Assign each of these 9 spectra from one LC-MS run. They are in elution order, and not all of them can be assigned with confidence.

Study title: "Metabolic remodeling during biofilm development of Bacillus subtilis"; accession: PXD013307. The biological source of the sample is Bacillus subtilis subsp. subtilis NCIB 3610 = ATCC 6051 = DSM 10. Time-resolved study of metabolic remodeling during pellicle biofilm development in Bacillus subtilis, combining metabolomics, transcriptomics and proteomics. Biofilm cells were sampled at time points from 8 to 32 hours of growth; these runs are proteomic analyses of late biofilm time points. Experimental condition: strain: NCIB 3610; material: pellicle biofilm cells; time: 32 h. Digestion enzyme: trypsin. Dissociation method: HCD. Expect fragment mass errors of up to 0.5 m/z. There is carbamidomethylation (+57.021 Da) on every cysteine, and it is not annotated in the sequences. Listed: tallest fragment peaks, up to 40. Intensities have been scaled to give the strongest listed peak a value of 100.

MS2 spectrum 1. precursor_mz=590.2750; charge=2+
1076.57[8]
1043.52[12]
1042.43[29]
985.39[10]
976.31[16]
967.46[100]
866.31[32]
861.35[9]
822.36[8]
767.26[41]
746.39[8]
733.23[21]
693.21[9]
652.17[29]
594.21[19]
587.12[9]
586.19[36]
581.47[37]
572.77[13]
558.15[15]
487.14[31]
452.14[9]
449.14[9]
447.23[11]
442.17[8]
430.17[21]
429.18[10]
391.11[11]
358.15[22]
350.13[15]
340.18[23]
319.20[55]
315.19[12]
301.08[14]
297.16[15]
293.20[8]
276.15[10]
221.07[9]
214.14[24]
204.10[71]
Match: HGYEVFQN[+0.9840]GK (99%)
Fragment ions:
1076.57[8] "unknown"
1043.52[12] "y9 13C"
1042.43[29] "y9"
985.39[10] "y8"
976.31[16] "b8"
967.46[100] "unknown"
866.31[32] "unknown"
861.35[9] "b7"
822.36[8] "y7"
767.26[41] "unknown"
746.39[8] "unknown"
733.23[21] "b6"
693.21[9] "y6"
652.17[29] "unknown"
594.21[19] "y5"
587.12[9] "b5 13C"
586.19[36] "b5"
581.47[37] "precursor-H2O 2+"
572.77[13] "unknown"
558.15[15] "unknown"
487.14[31] "b4"
452.14[9] "unknown"
449.14[9] "unknown"
447.23[11] "y4"
442.17[8] "unknown"
430.17[21] "y4-NH3"
429.18[10] "y4-H2O"
391.11[11] "unknown"
358.15[22] "b3"
350.13[15] "unknown"
340.18[23] "b3-H2O"
319.20[55] "y3"
315.19[12] "unknown"
301.08[14] "y3-H2O"
297.16[15] "unknown"
293.20[8] "unknown"
276.15[10] "unknown"
221.07[9] "unknown"
214.14[24] "unknown"
204.10[71] "y2"

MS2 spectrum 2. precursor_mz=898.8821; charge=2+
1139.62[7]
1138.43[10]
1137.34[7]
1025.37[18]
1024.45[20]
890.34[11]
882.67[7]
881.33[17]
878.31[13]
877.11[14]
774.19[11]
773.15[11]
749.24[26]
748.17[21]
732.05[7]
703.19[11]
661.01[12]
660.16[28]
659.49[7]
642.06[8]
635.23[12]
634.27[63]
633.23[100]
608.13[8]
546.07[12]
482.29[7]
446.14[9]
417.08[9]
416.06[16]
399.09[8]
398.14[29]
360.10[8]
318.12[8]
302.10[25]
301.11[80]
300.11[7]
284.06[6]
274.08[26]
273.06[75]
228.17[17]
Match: HYDEDIFEN[+0.9840]GIQCR (98%)
Fragment ions:
1139.62[7] "unknown"
1138.43[10] "unknown"
1137.34[7] "y9"
1025.37[18] "unknown"
1024.45[20] "y8"
890.34[11] "unknown"
882.67[7] "unknown"
881.33[17] "unknown"
878.31[13] "unknown"
877.11[14] "y7"
774.19[11] "unknown"
773.15[11] "b6"
749.24[26] "y12 2+"
748.17[21] "y6"
732.05[7] "b12 2+"
703.19[11] "unknown"
661.01[12] "b5 13C"
660.16[28] "b5"
659.49[7] "unknown"
642.06[8] "b5-H2O"
635.23[12] "unknown"
634.27[63] "unknown"
633.23[100] "y5"
608.13[8] "unknown"
546.07[12] "unknown"
482.29[7] "unknown"
446.14[9] "y3-NH3"
417.08[9] "unknown"
416.06[16] "b3"
399.09[8] "b3-H2O 13C"
398.14[29] "b3-H2O"
360.10[8] "unknown"
318.12[8] "y2-NH3"
302.10[25] "unknown"
301.11[80] "b2"
300.11[7] "unknown"
284.06[6] "b2-NH3"
274.08[26] "unknown"
273.06[75] "a2"
228.17[17] "unknown"

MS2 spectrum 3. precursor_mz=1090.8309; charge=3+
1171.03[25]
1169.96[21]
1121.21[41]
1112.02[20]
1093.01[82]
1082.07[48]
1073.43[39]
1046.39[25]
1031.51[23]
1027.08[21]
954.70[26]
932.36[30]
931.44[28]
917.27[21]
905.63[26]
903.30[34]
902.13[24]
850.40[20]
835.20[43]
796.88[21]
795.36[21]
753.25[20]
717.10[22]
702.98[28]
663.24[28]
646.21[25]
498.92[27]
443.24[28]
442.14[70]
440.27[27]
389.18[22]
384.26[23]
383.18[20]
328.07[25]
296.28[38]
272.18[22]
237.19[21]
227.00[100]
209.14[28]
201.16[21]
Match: ISIAYDMHVGDEQEHLHNMTITYEGGTHA isolated at M+1 (85%)
Fragment ions:
1171.03[25] "unknown"
1169.96[21] "y21 2+"
1121.21[41] "unknown"
1112.02[20] "unknown"
1093.01[82] "unknown"
1082.07[48] "unknown"
1073.43[39] "unknown"
1046.39[25] "unknown"
1031.51[23] "unknown"
1027.08[21] "unknown"
954.70[26] "unknown"
932.36[30] "unknown"
931.44[28] "b8"
917.27[21] "unknown"
905.63[26] "unknown"
903.30[34] "unknown"
902.13[24] "unknown"
850.40[20] "unknown"
835.20[43] "y8"
796.88[21] "unknown"
795.36[21] "unknown"
753.25[20] "unknown"
717.10[22] "unknown"
702.98[28] "unknown"
663.24[28] "b6"
646.21[25] "unknown"
498.92[27] "unknown"
443.24[28] "y5 13C"
442.14[70] "y5"
440.27[27] "unknown"
389.18[22] "unknown"
384.26[23] "unknown"
383.18[20] "unknown"
328.07[25] "y3"
296.28[38] "unknown"
272.18[22] "unknown"
237.19[21] "unknown"
227.00[100] "y2"
209.14[28] "unknown"
201.16[21] "b2"

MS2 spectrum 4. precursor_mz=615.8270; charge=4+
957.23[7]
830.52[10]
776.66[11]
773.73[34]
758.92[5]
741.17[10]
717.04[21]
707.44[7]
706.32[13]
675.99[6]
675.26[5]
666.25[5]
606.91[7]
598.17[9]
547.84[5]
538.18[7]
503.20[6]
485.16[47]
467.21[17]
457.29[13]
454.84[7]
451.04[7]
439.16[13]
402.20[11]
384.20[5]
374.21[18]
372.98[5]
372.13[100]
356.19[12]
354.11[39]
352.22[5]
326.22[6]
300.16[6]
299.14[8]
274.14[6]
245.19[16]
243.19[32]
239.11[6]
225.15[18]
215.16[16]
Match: THLVSPAMAAMAAIHGHFVDVRK isolated at M+1 (99%)
Fragment ions:
957.23[7] "unknown"
830.52[10] "unknown"
776.66[11] "y14 2+"
773.73[34] "unknown"
758.92[5] "unknown"
741.17[10] "y13 2+ or y21 3+"
717.04[21] "unknown"
707.44[7] "b7 13C"
706.32[13] "b7"
675.99[6] "unknown"
675.26[5] "y12 2+"
666.25[5] "unknown"
606.91[7] "unknown"
598.17[9] "y5-H2O"
547.84[5] "y9 2+"
538.18[7] "b5"
503.20[6] "unknown"
485.16[47] "unknown"
467.21[17] "unknown"
457.29[13] "unknown"
454.84[7] "b9 2+"
451.04[7] "unknown"
439.16[13] "unknown"
402.20[11] "y3"
384.20[5] "y3-H2O"
374.21[18] "unknown"
372.98[5] "unknown"
372.13[100] "unknown"
356.19[12] "unknown"
354.11[39] "b7 2+"
352.22[5] "b3"
326.22[6] "unknown"
300.16[6] "unknown"
299.14[8] "unknown"
274.14[6] "unknown"
245.19[16] "unknown"
243.19[32] "unknown"
239.11[6] "b2"
225.15[18] "unknown"
215.16[16] "unknown"

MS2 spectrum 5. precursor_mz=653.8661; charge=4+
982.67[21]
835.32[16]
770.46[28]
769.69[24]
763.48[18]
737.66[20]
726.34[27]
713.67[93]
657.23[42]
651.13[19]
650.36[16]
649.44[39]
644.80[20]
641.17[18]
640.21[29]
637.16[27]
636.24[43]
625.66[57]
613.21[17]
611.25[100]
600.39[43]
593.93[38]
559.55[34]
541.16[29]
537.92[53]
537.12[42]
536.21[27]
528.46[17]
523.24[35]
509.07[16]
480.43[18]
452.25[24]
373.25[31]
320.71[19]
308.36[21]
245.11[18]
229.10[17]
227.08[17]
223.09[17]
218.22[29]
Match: LGHNNIGTEHILLGLVREGEGIAAK isolated at M+1 (98%)
Fragment ions:
982.67[21] "unknown"
835.32[16] "unknown"
770.46[28] "y15 2+"
769.69[24] "unknown"
763.48[18] "unknown"
737.66[20] "b21 3+"
726.34[27] "unknown"
713.67[93] "y14 2+"
657.23[42] "y13 2+"
651.13[19] "unknown"
650.36[16] "unknown"
649.44[39] "unknown"
644.80[20] "unknown"
641.17[18] "unknown"
640.21[29] "unknown"
637.16[27] "unknown"
636.24[43] "y18 3+"
625.66[57] "unknown"
613.21[17] "unknown"
611.25[100] "unknown"
600.39[43] "y12 2+"
593.93[38] "b11 2+"
559.55[34] "y16 3+"
541.16[29] "unknown"
537.92[53] "unknown"
537.12[42] "unknown"
536.21[27] "b5"
528.46[17] "b15 3+ or b10-H2O 2+"
523.24[35] "unknown"
509.07[16] "unknown"
480.43[18] "unknown"
452.25[24] "unknown"
373.25[31] "unknown"
320.71[19] "unknown"
308.36[21] "b3"
245.11[18] "unknown"
229.10[17] "unknown"
227.08[17] "unknown"
223.09[17] "unknown"
218.22[29] "y2"

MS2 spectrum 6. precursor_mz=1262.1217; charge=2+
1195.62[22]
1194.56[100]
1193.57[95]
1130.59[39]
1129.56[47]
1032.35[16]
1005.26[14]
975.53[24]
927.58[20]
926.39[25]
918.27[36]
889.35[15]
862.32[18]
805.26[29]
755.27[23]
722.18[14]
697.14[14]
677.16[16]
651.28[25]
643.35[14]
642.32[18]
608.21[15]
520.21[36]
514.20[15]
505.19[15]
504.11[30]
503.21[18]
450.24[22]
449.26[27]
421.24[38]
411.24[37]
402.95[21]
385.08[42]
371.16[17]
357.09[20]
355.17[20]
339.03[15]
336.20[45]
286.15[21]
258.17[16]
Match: YDGLVEQIGGPEAPGIGFAM[+15.9949]SIER isolated at M+1 (99%)
Fragment ions:
1195.62[22] "unknown"
1194.56[100] "unknown"
1193.57[95] "y11"
1130.59[39] "b11 13C"
1129.56[47] "b11"
1032.35[16] "b10"
1005.26[14] "unknown"
975.53[24] "b9"
927.58[20] "unknown"
926.39[25] "y8"
918.27[36] "b8"
889.35[15] "unknown"
862.32[18] "unknown"
805.26[29] "b7"
755.27[23] "unknown"
722.18[14] "y6"
697.14[14] "unknown"
677.16[16] "b6"
651.28[25] "y5"
643.35[14] "unknown"
642.32[18] "unknown"
608.21[15] "unknown"
520.21[36] "a5"
514.20[15] "unknown"
505.19[15] "unknown"
504.11[30] "y4"
503.21[18] "unknown"
450.24[22] "unknown"
449.26[27] "b4"
421.24[38] "a4"
411.24[37] "unknown"
402.95[21] "unknown"
385.08[42] "unknown"
371.16[17] "unknown"
357.09[20] "unknown"
355.17[20] "unknown"
339.03[15] "unknown"
336.20[45] "b3"
286.15[21] "y2-H2O"
258.17[16] "unknown"

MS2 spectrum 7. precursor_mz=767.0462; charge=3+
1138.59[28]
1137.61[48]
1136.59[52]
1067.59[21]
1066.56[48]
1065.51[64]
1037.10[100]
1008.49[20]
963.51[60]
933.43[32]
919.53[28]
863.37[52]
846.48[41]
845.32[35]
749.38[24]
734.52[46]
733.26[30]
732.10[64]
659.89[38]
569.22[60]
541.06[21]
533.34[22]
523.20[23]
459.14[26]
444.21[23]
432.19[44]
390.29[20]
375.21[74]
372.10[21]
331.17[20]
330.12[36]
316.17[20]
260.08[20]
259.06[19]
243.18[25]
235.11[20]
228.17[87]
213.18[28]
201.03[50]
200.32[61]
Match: NLFSLEEMQAAGYIYHSIGR (99%)
Fragment ions:
1138.59[28] "unknown"
1137.61[48] "unknown"
1136.59[52] "y10"
1067.59[21] "unknown"
1066.56[48] "y9 13C"
1065.51[64] "y9"
1037.10[100] "unknown"
1008.49[20] "y8"
963.51[60] "unknown"
933.43[32] "unknown"
919.53[28] "y16 2+"
863.37[52] "y15 2+"
846.48[41] "unknown"
845.32[35] "y7"
749.38[24] "unknown"
734.52[46] "unknown"
733.26[30] "unknown"
732.10[64] "unknown"
659.89[38] "unknown"
569.22[60] "y5"
541.06[21] "unknown"
533.34[22] "y9 2+"
523.20[23] "unknown"
459.14[26] "unknown"
444.21[23] "b4-H2O"
432.19[44] "y4"
390.29[20] "unknown"
375.21[74] "b3"
372.10[21] "unknown"
331.17[20] "unknown"
330.12[36] "unknown"
316.17[20] "unknown"
260.08[20] "unknown"
259.06[19] "unknown"
243.18[25] "unknown"
235.11[20] "unknown"
228.17[87] "b2"
213.18[28] "unknown"
201.03[50] "unknown"
200.32[61] "unknown"

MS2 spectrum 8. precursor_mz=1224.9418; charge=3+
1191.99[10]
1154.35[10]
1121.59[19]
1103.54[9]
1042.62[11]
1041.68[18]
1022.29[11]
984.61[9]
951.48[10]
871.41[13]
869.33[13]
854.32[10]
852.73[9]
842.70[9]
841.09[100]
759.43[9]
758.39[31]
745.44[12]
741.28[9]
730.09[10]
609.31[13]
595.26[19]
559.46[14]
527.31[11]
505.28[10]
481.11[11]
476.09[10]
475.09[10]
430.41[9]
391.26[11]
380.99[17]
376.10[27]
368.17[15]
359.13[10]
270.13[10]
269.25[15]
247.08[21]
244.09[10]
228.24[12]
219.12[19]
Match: FVEVM[+15.9949]EEAGLPNGVLNYIPGDGAEIGDFLVEHPK isolated at M+1 (80%); FVEVM[+15.9949]EEAGLPN[+0.9840]GVLNYIPGDGAEIGDFLVEHPK (10%)
Fragment ions (top candidate):
1191.99[10] "unknown"
1154.35[10] "y10"
1121.59[19] "b10"
1103.54[9] "b10-H2O"
1042.62[11] "y9 13C"
1041.68[18] "y9"
1022.29[11] "unknown"
984.61[9] "y8"
951.48[10] "b8"
871.41[13] "unknown"
869.33[13] "y7"
854.32[10] "unknown"
852.73[9] "unknown"
842.70[9] "unknown"
841.09[100] "y16 2+"
759.43[9] "unknown"
758.39[31] "unknown"
745.44[12] "unknown"
741.28[9] "unknown"
730.09[10] "unknown"
609.31[13] "y5"
595.26[19] "unknown"
559.46[14] "unknown"
527.31[11] "unknown"
505.28[10] "unknown"
481.11[11] "unknown"
476.09[10] "unknown"
475.09[10] "b4"
430.41[9] "unknown"
391.26[11] "unknown"
380.99[17] "y3"
376.10[27] "b3"
368.17[15] "unknown"
359.13[10] "unknown"
270.13[10] "unknown"
269.25[15] "unknown"
247.08[21] "b2"
244.09[10] "y2"
228.24[12] "unknown"
219.12[19] "a2"

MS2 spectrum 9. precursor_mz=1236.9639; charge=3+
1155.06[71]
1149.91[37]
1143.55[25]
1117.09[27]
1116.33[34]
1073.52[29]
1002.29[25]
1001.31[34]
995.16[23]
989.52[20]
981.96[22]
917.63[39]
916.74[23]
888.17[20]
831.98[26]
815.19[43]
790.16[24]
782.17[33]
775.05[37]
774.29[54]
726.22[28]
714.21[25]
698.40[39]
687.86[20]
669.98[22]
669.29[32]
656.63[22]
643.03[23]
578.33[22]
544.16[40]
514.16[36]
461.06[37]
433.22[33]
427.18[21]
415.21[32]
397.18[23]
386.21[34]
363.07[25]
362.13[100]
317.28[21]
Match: VFDVEEAGKTDEEIALEGIDKLSAFWTSLGAPNR isolated at M+1 (90%)
Fragment ions:
1155.06[71] "unknown"
1149.91[37] "unknown"
1143.55[25] "unknown"
1117.09[27] "unknown"
1116.33[34] "y31 3+"
1073.52[29] "y20 2+"
1002.29[25] "y9 13C"
1001.31[34] "y9"
995.16[23] "unknown"
989.52[20] "unknown"
981.96[22] "y18 2+"
917.63[39] "unknown"
916.74[23] "y17 2+"
888.17[20] "unknown"
831.98[26] "y15 2+"
815.19[43] "y8"
790.16[24] "b7"
782.17[33] "b14 2+"
775.05[37] "unknown"
774.29[54] "y14 2+"
726.22[28] "unknown"
714.21[25] "y7"
698.40[39] "unknown"
687.86[20] "unknown"
669.98[22] "unknown"
669.29[32] "unknown"
656.63[22] "unknown"
643.03[23] "unknown"
578.33[22] "unknown"
544.16[40] "unknown"
514.16[36] "y5"
461.06[37] "b4"
433.22[33] "unknown"
427.18[21] "unknown"
415.21[32] "unknown"
397.18[23] "unknown"
386.21[34] "y3"
363.07[25] "b3 13C"
362.13[100] "b3"
317.28[21] "unknown"